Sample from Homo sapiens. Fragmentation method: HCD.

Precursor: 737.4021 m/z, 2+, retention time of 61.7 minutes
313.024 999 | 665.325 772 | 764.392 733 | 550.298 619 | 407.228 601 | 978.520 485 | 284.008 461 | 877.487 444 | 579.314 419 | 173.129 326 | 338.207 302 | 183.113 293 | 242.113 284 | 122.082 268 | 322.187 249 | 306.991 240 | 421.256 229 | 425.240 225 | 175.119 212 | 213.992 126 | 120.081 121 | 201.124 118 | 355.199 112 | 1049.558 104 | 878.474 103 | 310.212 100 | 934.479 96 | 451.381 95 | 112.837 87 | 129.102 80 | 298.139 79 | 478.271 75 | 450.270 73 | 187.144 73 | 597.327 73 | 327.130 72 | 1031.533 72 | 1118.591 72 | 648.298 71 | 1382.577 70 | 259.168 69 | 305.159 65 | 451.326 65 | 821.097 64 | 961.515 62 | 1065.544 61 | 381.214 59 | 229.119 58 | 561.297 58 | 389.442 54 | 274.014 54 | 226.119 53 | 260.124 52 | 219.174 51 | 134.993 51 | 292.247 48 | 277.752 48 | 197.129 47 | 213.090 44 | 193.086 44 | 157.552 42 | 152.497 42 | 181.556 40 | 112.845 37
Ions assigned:
m/z 175.119: y1 +R
m/z 322.187: y2 +F
m/z 421.256: y3 +V
m/z 550.298: y4 +E
m/z 665.325: y5 +D
m/z 764.392: y6 +V
m/z 877.487: y7 +L
m/z 978.520: y8 +T
m/z 1049.558: y9 +A
m/z 338.207: b3 +[Gln->pyro-Glu]-QLL
m/z 425.240: b4 +S
m/z 597.327: b6 +AT
m/z 305.159: y2-NH3
m/z 648.298: y5-NH3
m/z 1118.591: y10-H2O
m/z 407.228: b4-H2O
m/z 478.271: b5-H2O
m/z 579.314: b6-H2O
m/z 197.129: a2
m/z 310.212: a3
m/z 173.129: internal LS-CO
m/z 183.113: internal LS-H2O
m/z 201.124: internal LS
m/z 229.119: internal EV
m/z 242.113: internal SAT-H2O
m/z 260.124: internal SAT
m/z 120.081: imm(F)
First choice: [Gln->pyro-Glu]-QLLSATLVDEVFR
Confidence: very high, 99%
Other candidates: nothing close
Modifications: cyclisation to pyroglutamate on the N-terminus | Formula: C67H108N16O21 | Calculated monoisotopic mass: 1472.7875 Da | Share of listed intensity explained: 63% | Cleavages seen: 10 of 12 | Measured neutral mass: 1472.790 Da | Stretches of unproven order: Q1-L3